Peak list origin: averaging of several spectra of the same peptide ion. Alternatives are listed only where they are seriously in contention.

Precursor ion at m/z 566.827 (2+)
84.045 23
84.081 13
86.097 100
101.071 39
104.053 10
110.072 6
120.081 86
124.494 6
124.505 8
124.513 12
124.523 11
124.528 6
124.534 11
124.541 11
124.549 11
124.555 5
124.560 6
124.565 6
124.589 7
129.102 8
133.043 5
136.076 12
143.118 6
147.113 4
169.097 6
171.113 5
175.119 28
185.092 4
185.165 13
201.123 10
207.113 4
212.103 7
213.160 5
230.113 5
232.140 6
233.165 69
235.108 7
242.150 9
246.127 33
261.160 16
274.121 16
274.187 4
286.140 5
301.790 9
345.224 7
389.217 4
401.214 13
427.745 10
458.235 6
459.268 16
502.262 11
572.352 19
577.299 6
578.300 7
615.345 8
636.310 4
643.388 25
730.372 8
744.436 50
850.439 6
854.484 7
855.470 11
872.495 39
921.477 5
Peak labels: [(175.119, "y1"), (274.187, "y2"), (345.224, "y3"), (459.268, "y4"), (572.352, "y5"), (643.388, "y6"), (744.436, "y7"), (872.495, "y8"), (261.160, "b2"), (389.217, "b3"), (854.484, "y8-H2O"), (855.470, "y8-NH3"), (427.745, "y8-H2O++"), (233.165, "a2"), (143.118, "internal-AV-CO"), (171.113, "internal-AV"), (212.103, "internal-QT-H2O"), (230.113, "internal-QT"), (242.150, "internal-LQ"), (84.045, "Q-NH3 immonium"), (86.097, "L/I immonium"), (101.071, "Q immonium"), (120.081, "F immonium")]
Peptide: FLQTALNAVR (confidence 0.99)
Source protein: Probable ATP-dependent transporter SufC (sufC, P77499); Position in protein: 98-107; Organism: Escherichia coli

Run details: Sample species: Escherichia coli. The data were collected using HCD fragmentation.